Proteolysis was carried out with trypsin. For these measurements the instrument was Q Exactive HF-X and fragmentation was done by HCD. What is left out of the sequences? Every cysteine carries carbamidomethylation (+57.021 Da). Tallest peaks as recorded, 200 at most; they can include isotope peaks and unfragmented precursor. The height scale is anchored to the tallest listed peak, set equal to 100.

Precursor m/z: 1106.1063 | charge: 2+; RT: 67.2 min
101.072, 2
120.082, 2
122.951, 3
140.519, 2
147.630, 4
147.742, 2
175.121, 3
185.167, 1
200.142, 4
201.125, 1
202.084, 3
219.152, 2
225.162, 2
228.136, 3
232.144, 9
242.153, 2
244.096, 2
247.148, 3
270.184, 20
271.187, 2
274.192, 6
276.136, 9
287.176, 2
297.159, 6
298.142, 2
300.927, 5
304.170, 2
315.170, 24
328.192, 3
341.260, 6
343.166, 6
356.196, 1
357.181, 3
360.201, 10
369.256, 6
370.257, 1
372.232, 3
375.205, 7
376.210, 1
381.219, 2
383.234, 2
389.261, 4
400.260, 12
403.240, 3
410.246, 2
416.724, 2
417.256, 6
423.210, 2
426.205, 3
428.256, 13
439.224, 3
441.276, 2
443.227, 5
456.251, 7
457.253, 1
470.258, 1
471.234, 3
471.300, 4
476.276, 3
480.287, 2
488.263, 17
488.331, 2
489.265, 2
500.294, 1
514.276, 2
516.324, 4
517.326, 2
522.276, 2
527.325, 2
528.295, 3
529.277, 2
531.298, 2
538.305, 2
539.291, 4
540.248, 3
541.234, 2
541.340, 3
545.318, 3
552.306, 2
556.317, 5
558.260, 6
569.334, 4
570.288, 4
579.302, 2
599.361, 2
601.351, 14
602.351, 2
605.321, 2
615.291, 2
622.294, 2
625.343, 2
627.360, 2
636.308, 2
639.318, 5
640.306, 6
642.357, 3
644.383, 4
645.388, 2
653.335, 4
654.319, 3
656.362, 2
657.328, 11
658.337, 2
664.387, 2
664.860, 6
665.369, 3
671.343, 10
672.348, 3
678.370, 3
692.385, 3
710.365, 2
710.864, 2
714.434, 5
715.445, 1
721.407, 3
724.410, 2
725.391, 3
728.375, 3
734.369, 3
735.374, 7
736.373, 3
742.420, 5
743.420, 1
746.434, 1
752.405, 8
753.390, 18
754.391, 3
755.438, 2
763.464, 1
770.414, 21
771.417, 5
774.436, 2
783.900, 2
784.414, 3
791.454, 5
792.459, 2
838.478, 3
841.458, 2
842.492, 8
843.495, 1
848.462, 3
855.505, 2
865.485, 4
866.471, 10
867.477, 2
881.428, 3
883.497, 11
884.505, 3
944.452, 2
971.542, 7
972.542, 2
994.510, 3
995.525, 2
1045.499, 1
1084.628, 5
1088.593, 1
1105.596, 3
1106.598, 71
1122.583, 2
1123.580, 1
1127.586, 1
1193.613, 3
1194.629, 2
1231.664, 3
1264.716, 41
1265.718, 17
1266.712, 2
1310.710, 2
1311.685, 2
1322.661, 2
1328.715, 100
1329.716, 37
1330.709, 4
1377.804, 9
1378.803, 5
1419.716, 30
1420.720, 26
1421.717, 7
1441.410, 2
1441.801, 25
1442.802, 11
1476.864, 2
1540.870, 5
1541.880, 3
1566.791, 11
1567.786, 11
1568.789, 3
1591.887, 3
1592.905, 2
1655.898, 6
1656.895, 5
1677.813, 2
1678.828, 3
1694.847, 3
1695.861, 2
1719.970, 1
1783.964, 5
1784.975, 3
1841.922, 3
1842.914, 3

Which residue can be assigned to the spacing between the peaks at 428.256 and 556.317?
The peaks are 128.061 apart, matching glutamine (Q) with residue mass 128.059.

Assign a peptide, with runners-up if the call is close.
ISNIQDVLPM(+15.99)LEQIIQQGR
Est. probability: 99%
Competing matches: none

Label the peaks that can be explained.
imm. Q 101.072
y1 175.121
int(NI-CO) 200.142
b2 201.125
int(SN) 202.084
int(NI) 228.136
y2 232.144
int(IQ) 242.153
int(QD) 244.096
a3 287.176
b3-H2O 297.159
b3-NH3 298.142
b3 315.170
int(DVL) 328.192
int(QDV) 343.166
int(NIQ) 356.196
int(IQD) 357.181
y3 360.201
a4 400.260
b4-H2O 410.246
b4 428.256
int(SNIQ) 443.227
int(IQDV) 456.251
int(VLPM(+15.99)) 457.253
y4-NH3 471.234
y4 488.263
y4 M+1 489.265
b5-H2O 538.305
b5-NH3 539.291
b5 556.317
y5 601.351
y5 M+1 602.351
int(PM(+15.99)LEQ) 615.291
b6-H2O 653.335
b6-NH3 654.319
y11 2+ 664.860
b6 671.343
b6 M+1 672.348
y6 714.434
y12 2+ 721.407
int(PM(+15.99)LEQI) 728.375
a7 742.420
a7 M+1 743.420
b7-H2O 752.405
b7-NH3 753.390
b7-NH3 M+1 754.391
b7 770.414
b7 M+1 771.417
y7 842.492
y7 M+1 843.495
a8 855.505
b8-H2O 865.485
b8-NH3 866.471
b8-NH3 M+1 867.477
b8 883.497
b8 M+1 884.505
y8 971.542
y8 M+1 972.542
y9 1084.628
b10 1127.586
y10 1231.664
y11-CH4SO 1264.716
y11-CH4SO M+1 1265.718
y11-CH4SO M+2 1266.712
y11-H2O 1310.710
y11-NH3 1311.685
y11 1328.715
y11 M+1 1329.716
y11 M+2 1330.709
y12-CH4SO 1377.804
y12-CH4SO M+1 1378.803
y12 1441.801
y12 M+1 1442.802
y13-CH4SO 1476.864
y13 1540.870
y13 M+1 1541.880
y14 1655.898
y14 M+1 1656.895
y15-CH4SO 1719.970
y15 1783.964
y15 M+1 1784.975

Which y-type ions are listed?
y1, y2, y3, y4, y5, y6, y7, y8, y9, y10, y11, y12, y13, y14 and y15.